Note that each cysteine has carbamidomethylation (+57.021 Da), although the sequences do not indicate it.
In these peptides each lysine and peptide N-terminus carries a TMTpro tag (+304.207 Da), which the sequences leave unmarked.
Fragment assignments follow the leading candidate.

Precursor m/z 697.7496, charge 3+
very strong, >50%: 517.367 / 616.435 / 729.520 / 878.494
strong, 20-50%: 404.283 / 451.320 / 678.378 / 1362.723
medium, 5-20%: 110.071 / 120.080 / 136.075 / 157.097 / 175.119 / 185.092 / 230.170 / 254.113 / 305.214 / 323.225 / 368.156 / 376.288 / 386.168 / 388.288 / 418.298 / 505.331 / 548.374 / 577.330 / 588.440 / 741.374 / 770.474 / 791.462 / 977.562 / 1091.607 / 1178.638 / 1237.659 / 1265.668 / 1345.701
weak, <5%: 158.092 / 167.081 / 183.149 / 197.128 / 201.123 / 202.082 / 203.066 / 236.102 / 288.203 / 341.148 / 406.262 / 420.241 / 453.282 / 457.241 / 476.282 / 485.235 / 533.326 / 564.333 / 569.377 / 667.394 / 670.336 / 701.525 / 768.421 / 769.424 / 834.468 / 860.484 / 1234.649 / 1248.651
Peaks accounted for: 175.119 (y1 +R) | 288.203 (y2 +I) | 476.282 (y4 +ST) | 577.330 (y5 +T) | 678.378 (y6 +T) | 791.462 (y7 +I) | 878.494 (y8 +S) | 977.562 (y9 +V) | 1091.607 (y10 +N) | 1178.638 (y11 +S) | 1265.668 (y12 +S) | 1362.723 (y13 +P) | 404.283 (b1 +V) | 517.367 (b2 +L) | 616.435 (b3 +V) | 729.520 (b4 +I) | 158.092 (y1-NH3) | 860.484 (y8-H2O) | 1248.651 (y12-NH3) | 1345.701 (y13-NH3) | 376.288 (a1) | 588.440 (a3) | 701.525 (a4) | 157.097 (int(PS-CO)) | 167.081 (int(PS-H2O)) | 185.092 (int(PS)) | 201.123 (int(SI)) | 202.082 (int(SN)) | 386.168 (int(PSSN)) | 485.235 (int(PSSNV)) | 305.214 (intact tag)
Peptide call: VLVIPSSNVSITTSTIR
Conf.: very strong, 99%
Modifications: only the fixed ones
Cleavages seen: 15 of 16
Protein: Family with sequence similarity 8, member A1 (Fam8a1, Q3URQ4)
Organism: Mus musculus
Precursor neutral mass: 2090.227 Da
Residues whose order the peaks leave open: S14-T15

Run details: Sample origin: Mus musculus. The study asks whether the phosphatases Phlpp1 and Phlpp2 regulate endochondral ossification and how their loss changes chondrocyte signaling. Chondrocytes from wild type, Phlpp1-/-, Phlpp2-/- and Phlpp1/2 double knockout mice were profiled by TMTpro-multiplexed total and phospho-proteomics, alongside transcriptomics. The sample: material: chondrocytes; extract: total protein (unenriched); fraction: 07. Digestion: trypsin. Instrument used: Orbitrap Fusion Lumos.